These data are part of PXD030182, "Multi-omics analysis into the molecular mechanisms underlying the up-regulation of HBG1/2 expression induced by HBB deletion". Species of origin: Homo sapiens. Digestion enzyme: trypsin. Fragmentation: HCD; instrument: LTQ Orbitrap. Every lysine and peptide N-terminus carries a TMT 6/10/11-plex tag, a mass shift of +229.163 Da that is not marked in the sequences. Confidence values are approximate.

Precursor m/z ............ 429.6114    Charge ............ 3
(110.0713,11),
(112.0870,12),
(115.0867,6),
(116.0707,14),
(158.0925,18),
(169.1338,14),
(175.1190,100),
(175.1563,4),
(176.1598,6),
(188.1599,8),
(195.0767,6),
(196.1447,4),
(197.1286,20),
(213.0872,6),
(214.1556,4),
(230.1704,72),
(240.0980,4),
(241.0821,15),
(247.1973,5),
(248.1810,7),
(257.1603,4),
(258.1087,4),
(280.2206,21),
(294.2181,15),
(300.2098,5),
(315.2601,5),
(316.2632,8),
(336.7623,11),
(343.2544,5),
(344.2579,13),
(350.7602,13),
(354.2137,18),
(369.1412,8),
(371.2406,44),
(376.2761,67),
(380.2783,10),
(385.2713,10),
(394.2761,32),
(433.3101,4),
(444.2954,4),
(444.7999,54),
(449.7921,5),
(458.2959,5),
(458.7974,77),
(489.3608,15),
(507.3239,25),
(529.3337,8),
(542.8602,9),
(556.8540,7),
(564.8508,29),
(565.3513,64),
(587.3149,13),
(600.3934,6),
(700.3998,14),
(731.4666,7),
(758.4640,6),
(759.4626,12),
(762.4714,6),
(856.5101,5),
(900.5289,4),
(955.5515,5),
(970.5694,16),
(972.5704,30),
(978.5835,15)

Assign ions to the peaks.
y1 +R 175.1190, y3 +PV 371.2406, y5 +SE 587.3149, y6 +L 700.3998, b1++ +K 294.2181, b2++ +L 350.7602, b3++ +S 394.2761, b4++ +E 458.7974, b5++ +P 507.3239, b6++ +V 556.8540, y1-NH3 158.0925, y2-NH3 257.1603, y3-NH3 354.2137, b3-H2O++ 385.2713, b4-H2O++ 449.7921, Imm-R-NH3 112.0870, whole tag 230.1704

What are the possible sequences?
KLSEPVR
How sure: 99%

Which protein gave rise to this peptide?
Glutathione S-transferase C-terminal domain-containing protein (GSTCD, Q8NEC7), residues 182 to 188.

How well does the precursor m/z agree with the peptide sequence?
Error 0.0 ppm vs. calculated m/z 429.6114.

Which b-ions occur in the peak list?
b1, b2, b3, b4, b5 and b6.

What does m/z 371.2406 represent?
The peak at m/z 371.2406 comes from y3, that is, the last 3 residues (PVR), charge 1+.